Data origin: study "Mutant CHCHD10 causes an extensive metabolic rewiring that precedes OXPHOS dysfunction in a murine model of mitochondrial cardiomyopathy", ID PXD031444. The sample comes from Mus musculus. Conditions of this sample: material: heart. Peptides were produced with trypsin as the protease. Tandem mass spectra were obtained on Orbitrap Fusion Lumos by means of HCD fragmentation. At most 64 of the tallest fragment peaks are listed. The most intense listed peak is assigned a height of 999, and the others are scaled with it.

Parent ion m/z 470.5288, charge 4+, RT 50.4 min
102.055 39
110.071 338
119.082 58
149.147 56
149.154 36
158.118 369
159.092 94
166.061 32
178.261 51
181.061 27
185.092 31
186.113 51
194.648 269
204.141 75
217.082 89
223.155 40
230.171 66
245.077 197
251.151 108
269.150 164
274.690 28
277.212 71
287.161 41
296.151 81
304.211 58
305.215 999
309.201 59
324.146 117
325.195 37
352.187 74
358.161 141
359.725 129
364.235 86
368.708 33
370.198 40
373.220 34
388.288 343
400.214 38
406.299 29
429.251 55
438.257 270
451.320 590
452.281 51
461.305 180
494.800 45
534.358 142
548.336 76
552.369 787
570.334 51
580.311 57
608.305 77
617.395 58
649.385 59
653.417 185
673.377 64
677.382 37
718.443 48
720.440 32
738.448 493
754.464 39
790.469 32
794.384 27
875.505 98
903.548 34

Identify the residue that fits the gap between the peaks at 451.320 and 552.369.
For a gap of 101.049, the match is threonine (T), with residue mass 101.048.

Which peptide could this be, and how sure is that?
TK[TMTpro]DELLHWTK[TMTpro]
Chance of being right: 99%
Next best: n/a

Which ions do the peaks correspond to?
102.055 = immonium E | 110.071 = immonium H | 159.092 = immonium W | 305.215 = tag ion | 325.195 = b3(2+) | 358.161 = internal DEL | 364.235 = internal LLH | 429.251 = y4-H2O(2+) | 438.257 = y4(2+) | 451.320 = y1 | 494.800 = y5(2+) | 534.358 = b2 | 552.369 = y2 | 649.385 = b3 | 673.377 = y8(2+) | 677.382 = internal K[TMTpro]DE | 720.440 = y3-H2O | 738.448 = y3 | 790.469 = internal K[TMTpro]DEL | 875.505 = y4

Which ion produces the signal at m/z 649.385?
m/z 649.385 is assigned as b3, that is, the first 3 residues (TKD), charge 1+.

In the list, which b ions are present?
b2 and b3.